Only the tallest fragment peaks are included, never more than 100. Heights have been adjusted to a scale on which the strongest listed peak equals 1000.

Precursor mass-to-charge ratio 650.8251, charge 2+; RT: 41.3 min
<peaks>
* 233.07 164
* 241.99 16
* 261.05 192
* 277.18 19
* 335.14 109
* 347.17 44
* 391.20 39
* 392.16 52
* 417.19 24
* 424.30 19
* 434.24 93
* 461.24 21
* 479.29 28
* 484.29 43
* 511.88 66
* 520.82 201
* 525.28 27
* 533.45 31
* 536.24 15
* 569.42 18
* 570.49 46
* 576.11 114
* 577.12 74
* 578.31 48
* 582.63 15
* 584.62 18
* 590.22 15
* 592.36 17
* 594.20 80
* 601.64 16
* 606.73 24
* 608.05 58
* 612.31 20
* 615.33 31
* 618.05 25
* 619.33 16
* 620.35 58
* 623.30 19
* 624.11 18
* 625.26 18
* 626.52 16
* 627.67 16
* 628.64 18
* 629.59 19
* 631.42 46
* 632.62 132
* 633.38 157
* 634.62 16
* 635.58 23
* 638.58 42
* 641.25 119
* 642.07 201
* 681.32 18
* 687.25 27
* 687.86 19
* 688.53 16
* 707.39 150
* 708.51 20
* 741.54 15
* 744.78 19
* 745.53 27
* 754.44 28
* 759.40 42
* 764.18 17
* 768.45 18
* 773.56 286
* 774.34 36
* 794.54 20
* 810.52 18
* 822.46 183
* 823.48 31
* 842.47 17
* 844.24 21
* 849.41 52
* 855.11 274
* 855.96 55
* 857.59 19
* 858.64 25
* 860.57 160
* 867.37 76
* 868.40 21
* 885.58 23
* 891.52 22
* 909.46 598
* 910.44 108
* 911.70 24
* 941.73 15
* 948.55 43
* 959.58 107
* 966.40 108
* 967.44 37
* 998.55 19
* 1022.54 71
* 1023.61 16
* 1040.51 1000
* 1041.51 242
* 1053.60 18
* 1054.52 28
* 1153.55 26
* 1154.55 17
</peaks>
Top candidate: FLMSDSSVVSTK [high]
Elemental formula: C56H93N13O20S; Precursor error: -1.8 ppm; Matched intensity: 59%; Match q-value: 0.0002; Precursor neutral mass: 1299.636 Da; Stretches of unproven order: S10-K12
Matched peaks:
mz,ion
1040.51,y10
909.46,y9
1041.51,y10 13C
520.82,y10^2
642.07,precursor-H2O^2
261.05,b2
822.46,y8
233.07,a2
707.39,y7
576.11,b5-H2O
335.14,y3
966.40,b9
910.44,y9 13C
434.24,y4
594.20,b5
867.37,b8
1022.54,y10-H2O
620.35,y6
392.16,b3
849.41,b8-H2O
948.55,b9-H2O
967.44,b9 13C
823.48,y8 13C
533.45,y5
479.29,b4
1153.55,y11
417.19,y4-NH3
868.40,b8 13C
461.24,b4-H2O
708.51,y7 13C
1023.61,y10-H2O 13C

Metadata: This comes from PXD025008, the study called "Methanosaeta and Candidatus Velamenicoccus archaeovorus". Differential ultracentrifugation (10 000 S and 100 S), protein extraction, SDS-PAGE with 10 slices per lane, in-gel trypsin digestion, C18 ZipTip cleanup, Easy-nLC II nano-HPLC with LTQ Orbitrap Velos MS/MS. Conditions of this sample: run type: fraction series; organism: Methanosaeta and Candidatus Velamenicoccus archaeovorus (enrichment culture); material: cells; medium: methanogenic medium with limonene as carbon source; extract: 10 000 S pellet (10kS cells); fraction: gel slice 02. The digest was prepared with trypsin. Precursors were fragmented using CID; instrument: LTQ Orbitrap Velos. Expect fragment mass errors of up to 0.5 m/z.